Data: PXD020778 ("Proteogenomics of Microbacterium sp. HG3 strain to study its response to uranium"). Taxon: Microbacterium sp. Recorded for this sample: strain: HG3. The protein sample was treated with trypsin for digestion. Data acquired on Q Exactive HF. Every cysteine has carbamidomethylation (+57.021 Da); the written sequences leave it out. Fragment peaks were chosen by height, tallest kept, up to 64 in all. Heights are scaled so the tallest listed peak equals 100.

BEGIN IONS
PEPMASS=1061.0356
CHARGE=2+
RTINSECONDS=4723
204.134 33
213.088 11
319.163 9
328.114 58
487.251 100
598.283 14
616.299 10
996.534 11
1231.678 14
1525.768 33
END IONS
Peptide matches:
* VGLPDDPATQMGPIIEPADGK: high, 90%
PTMs: none; Precursor error: +5.0 ppm; Explained intensity: 84%; Bonds covered: 5 of 20; Neutral mass: 2120.057 Da; Residues whose order the peaks leave open: V1-M11, G12-I15, P17-A18, G20-K21
Fragment annotation: 204.134 y2, 319.163 y3, 487.251 y5, 616.299 y6, 996.534 y10, 598.283 y6-H2O, 213.088 internal PD, 328.114 internal PDD